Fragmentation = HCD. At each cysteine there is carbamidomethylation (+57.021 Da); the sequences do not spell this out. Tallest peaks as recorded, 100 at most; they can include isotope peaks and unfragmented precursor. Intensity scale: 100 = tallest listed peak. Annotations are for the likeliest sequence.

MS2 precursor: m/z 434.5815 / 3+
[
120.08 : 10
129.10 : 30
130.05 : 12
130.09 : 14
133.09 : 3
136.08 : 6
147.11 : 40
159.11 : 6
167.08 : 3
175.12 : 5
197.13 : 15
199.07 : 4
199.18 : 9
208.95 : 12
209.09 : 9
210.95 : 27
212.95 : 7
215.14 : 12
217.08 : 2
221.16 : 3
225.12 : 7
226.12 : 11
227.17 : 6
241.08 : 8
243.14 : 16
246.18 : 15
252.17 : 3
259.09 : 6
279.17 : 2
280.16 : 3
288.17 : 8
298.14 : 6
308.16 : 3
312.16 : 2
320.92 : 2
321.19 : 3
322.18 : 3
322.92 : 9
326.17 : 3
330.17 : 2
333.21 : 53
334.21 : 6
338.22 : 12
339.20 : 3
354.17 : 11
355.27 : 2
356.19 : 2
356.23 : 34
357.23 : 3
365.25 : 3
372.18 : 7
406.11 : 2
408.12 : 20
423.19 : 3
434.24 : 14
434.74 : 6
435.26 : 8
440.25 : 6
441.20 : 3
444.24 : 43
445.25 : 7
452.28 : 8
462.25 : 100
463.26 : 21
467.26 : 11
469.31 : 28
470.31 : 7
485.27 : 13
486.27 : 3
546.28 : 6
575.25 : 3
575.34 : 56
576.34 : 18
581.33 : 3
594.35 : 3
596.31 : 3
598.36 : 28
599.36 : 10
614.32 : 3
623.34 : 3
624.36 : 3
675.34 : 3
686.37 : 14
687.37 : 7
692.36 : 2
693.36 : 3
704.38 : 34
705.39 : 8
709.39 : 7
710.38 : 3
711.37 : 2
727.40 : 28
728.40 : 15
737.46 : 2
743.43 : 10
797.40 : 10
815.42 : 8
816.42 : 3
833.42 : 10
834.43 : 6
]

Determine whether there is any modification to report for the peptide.
Nope.

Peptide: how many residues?
11 residues in total.

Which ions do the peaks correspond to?
147.11 is y1; 246.18 is y2; 333.21 is y3; 462.25 is y4; 575.34 is y5; 288.17 is y5++; 704.38 is y6; 833.42 is y7; 594.35 is y10++; 243.14 is b2; 356.23 is b3; 469.31 is b4; 598.36 is b5; 727.40 is b6; 485.27 is b8++; 129.10 is y1-H2O; 130.09 is y1-NH3; 444.24 is y4-H2O; 279.17 is y5-H2O++; 686.37 is y6-H2O; 815.42 is y7-H2O; 226.12 is b2-NH3; 338.22 is b3-H2O; 339.20 is b3-NH3; 452.28 is b4-NH3; 581.33 is b5-NH3; 709.39 is b6-H2O; 199.07 is internal ES-H2O; 199.18 is internal IL-CO; 217.08 is internal ES; 227.17 is internal IL; 241.08 is internal EE-H2O; 259.09 is internal EE; 312.16 is internal IES-H2O; 330.17 is internal IES; 355.27 is internal KIL; 372.18 is internal LEE; 334.21 is y3 M+1; 357.23 is b3 M+1; 445.25 is y4-H2O M+1; 463.26 is y4 M+1; 470.31 is b4 M+1; 576.34 is y5 M+1; 599.36 is b5 M+1; 687.37 is y6-H2O M+1; 705.39 is y6 M+1; 728.40 is b6 M+1; 816.42 is y7-H2O M+1; 834.43 is y7 M+1

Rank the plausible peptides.
NKILEEIESVK
Certainty: 0.99
Other possibilities: nothing close

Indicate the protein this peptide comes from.
POTE ankyrin domain family member B2 (POTEB2, H3BUK9), residues 515 to 525 (other genes whose proteins hold it: 3).

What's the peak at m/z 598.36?
Assignment for m/z 598.36: b5, i.e. the first 5 residues (NKILE), charge 1+.

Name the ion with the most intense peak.
Ion y4 is the peak at m/z 462.25: the last 4 residues (ESVK), charge 1+.

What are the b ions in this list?
b2, b3, b4, b5, b6 and b8.